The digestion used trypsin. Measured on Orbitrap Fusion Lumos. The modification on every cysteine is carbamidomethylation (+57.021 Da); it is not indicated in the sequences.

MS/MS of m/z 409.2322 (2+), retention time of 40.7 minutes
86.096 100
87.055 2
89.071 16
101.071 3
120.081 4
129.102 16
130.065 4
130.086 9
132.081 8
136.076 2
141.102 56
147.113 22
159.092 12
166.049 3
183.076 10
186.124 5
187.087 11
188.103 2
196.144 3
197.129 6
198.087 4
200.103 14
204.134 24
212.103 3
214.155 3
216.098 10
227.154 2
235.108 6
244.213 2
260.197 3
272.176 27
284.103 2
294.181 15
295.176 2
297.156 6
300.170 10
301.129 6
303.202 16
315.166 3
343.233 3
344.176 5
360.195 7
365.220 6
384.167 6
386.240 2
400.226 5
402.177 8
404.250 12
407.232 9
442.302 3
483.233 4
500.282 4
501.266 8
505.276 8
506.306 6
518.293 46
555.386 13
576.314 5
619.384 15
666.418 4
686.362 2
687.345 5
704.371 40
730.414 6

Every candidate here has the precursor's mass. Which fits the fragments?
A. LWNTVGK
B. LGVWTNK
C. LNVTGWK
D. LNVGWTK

Option A, LWNTVGK. Matched b and y fragment ions: 7 for A, 2 for B, 2 for C and 2 for D.

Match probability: 99%
Assignments: 86.096: L/I immonium, 518.293: y5, 704.371: y6, 272.176: a2, 204.134: y2, 147.113: y1, 303.202: y3, 129.102: y1-H2O, 159.092: W immonium, 404.250: y4, 216.098: int. NT, 300.170: b2, 130.086: y1-NH3, 402.177: int. WNT, 501.266: y5-NH3, 297.156: int. NTV-H2O, 301.129: int. WN, 384.167: int. WNT-H2O, 344.176: y6-NH3++, 186.124: y2-H2O, 400.226: precursor-H2O++, 687.345: y6-NH3, 500.282: y5-H2O, 198.087: int. NT-H2O, 315.166: int. NTV, 87.055: N immonium, 686.362: y6-H2O, 386.240: y4-H2O, 188.103: int. NT-CO